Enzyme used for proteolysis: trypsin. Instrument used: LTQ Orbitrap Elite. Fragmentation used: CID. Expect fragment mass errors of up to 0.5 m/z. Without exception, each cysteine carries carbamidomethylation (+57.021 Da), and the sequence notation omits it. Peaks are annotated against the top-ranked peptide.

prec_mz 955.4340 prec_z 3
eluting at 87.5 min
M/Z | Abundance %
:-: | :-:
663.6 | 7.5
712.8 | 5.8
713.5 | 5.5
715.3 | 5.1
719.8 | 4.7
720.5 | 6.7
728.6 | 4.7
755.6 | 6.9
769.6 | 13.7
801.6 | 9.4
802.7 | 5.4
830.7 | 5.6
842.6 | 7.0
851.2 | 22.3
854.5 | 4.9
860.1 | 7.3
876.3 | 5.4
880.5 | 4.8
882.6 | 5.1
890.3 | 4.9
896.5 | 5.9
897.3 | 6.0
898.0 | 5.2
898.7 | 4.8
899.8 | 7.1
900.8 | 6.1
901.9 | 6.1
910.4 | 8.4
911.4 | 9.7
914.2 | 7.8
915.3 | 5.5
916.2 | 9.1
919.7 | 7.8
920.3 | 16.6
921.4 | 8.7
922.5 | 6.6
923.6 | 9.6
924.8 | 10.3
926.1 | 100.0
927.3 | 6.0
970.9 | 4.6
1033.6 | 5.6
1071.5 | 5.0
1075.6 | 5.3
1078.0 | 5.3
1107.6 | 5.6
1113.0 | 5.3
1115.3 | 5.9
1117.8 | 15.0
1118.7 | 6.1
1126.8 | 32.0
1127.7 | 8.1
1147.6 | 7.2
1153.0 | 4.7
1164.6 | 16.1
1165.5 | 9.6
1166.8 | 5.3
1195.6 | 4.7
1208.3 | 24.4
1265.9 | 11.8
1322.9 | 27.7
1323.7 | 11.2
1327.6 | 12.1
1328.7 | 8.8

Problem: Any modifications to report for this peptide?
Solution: No modifications to list.

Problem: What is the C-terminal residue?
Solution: A (alanine).

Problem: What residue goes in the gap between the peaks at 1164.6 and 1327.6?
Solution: The gap is 163.0, which matches tyrosine (Y), residue mass 163.1.

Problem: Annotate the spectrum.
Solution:
- y10, 1164.6
- y11 +Y, 1327.6
- b7, 801.6
- b13++, 769.6
- b14++ +Y, 851.2
- b17++ +PHM, 1033.6
- b19++ +SV, 1126.8
- b20++ +Y, 1208.3
- b21++ +D, 1265.9
- b22++ +N, 1322.9
- b23+++ +M, 926.1
- b19-H2O++, 1117.8
- b7 13C, 802.7
- y10 13C, 1165.5
- y11 13C, 1328.7

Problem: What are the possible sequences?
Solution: DRDIAMVFQNYALYPHMSVYDNMA
Conf.: confident

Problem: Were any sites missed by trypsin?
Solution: The sequence shows 1: after R2.

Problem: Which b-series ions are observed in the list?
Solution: b7, b13, b14, b17, b19, b20, b21, b22 and b23.

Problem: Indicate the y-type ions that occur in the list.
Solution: y10 and y11.